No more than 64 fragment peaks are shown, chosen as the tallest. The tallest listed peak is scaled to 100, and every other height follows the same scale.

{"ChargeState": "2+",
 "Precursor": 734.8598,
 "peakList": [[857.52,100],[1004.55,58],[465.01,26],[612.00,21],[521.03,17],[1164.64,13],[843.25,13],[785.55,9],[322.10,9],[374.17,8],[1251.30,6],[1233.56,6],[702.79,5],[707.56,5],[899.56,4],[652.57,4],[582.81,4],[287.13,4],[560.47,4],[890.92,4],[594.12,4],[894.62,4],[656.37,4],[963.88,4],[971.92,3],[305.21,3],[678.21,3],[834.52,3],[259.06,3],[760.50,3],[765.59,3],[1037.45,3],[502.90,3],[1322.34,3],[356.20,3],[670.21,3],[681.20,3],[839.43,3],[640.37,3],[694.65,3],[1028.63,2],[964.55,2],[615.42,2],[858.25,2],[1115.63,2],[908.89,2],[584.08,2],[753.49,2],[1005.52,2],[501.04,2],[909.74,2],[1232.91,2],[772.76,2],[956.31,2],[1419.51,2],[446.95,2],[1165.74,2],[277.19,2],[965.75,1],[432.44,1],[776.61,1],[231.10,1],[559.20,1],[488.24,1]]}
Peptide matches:
- [Acetyl]-DFC[Carbamidomethyl]FPSLQTIAK	80%
Peak identities:
b2-H2O 287.13
b2 305.21
b3 465.01
y9(2+) 502.90
y5 560.47
y10(2+) 582.81
b4-H2O 594.12
b4 612.00
a5 681.20
y7 760.50
y8-H2O 839.43
y8 857.52
y9 1004.55
y9 M+1 1005.52
b8 1037.45
y10 1164.64
y10 M+1 1165.74
b10-H2O 1233.56

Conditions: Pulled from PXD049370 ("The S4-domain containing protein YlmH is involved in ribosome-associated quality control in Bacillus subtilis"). Sampled organism(s): Bacillus subtilis subsp. subtilis str. 168. Conditions of this sample: strain: 168; material: cells; medium: LB; extract: anti-FLAG affinity pull-down, in-gel tryptic digest. The digest was prepared with trypsin. The instrument used was Q Exactive Plus. The fragment scans are low resolution (about ±0.5 m/z).